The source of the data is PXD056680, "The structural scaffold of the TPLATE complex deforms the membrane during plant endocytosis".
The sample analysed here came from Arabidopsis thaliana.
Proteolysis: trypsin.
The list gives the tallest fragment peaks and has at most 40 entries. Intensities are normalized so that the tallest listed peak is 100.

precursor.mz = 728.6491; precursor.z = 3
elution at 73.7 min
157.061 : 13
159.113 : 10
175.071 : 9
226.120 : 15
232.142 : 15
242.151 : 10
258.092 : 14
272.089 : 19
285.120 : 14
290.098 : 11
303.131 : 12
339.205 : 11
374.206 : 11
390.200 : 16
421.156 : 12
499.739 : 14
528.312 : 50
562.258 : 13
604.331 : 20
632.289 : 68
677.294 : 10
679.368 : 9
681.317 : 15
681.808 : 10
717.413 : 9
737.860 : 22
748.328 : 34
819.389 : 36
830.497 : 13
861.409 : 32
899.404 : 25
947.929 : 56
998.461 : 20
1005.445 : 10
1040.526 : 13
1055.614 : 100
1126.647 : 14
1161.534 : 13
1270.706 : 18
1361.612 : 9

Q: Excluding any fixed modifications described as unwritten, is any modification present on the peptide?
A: Yes. What should be reported: carbamidomethylation on C5.

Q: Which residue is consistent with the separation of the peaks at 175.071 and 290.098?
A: Observed difference: 115.027. Matching residue: aspartate (D). Residue mass: 115.027.

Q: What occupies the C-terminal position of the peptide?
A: Arginine (R).

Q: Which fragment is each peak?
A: 157.061 b2-H2O | 175.071 b2 | 232.142 y2 | 258.092 internal PC(cam) | 272.089 b3-H2O | 290.098 b3 | 421.156 internal PC(cam)Y | 499.739 y9++ | 562.258 y5 | 632.289 y16+++ | 677.294 y6 | 681.317 y12++ | 737.860 y13++ | 748.328 y7 | 819.389 y14++ | 861.409 y8 | 899.404 y15++ | 947.929 y16++ | 998.461 y9 | 1005.445 y17++ | 1161.534 y10 | 1361.612 y12

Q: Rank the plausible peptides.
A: SSDPC(cam)YIEAYHLADTNDGR (confidence 99%)